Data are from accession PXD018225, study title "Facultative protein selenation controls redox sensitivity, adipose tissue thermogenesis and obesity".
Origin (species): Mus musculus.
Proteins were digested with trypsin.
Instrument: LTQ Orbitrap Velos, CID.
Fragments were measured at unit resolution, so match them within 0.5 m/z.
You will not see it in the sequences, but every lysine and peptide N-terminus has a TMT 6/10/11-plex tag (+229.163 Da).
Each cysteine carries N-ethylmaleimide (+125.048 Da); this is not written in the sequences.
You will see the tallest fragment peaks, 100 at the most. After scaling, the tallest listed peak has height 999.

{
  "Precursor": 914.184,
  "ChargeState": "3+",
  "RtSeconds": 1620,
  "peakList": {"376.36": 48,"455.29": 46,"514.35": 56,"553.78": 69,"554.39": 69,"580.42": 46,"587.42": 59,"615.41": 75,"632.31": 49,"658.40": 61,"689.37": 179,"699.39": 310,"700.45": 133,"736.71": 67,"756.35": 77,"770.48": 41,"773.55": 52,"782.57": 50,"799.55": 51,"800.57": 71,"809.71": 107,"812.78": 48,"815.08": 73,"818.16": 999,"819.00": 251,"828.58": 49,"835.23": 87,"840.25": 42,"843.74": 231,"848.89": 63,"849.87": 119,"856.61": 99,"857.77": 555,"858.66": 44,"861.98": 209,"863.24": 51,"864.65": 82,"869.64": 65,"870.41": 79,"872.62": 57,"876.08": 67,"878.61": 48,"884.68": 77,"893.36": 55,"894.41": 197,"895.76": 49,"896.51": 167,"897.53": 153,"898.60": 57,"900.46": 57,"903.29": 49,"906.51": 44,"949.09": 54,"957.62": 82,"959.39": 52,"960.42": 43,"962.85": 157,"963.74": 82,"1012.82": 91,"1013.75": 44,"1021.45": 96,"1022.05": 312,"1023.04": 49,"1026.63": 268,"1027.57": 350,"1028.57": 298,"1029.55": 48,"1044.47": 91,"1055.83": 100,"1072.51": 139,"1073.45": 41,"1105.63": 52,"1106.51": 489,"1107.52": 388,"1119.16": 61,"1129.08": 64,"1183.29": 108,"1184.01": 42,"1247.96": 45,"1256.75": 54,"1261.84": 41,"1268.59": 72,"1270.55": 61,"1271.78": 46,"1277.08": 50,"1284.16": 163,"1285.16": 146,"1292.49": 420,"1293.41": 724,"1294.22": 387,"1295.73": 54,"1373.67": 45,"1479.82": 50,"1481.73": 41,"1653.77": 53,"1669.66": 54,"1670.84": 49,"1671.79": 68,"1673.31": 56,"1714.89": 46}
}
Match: VRVDEYDYSKPIQGQQK
Certainty: 0.99
PTMs: only the fixed ones | Formula: C114[13C]12H201N28[15N]3O36 | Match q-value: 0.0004 | Protein match: Succinate dehydrogenase [ubiquinone] flavoprotein subunit, mitochondrial (Sdha, Q8K2B3) | Protein positions: 599-615 | Precursor neutral mass: 2739.530 Da | Order taken from the database: V1-D4, Y6-D7, S9-K10, P11-I12
Fragment ions: 818.16 -> y10(2+); 857.77 -> b10(2+); 1106.51 -> b7; 1107.52 -> b7 iso1; 1027.57 -> y7; 699.39 -> b4; 1026.63 -> b13(2+); 689.37 -> y4; 962.85 -> b12(2+); 700.45 -> b4 iso1; 1183.29 -> b16(2+); 1021.45 -> y13(2+); 1012.82 -> y13-H2O(2+) or y13-NH3(2+); 736.71 -> y9(2+); 1119.16 -> b15(2+); 632.31 -> y3; 828.58 -> b5; 376.36 -> y1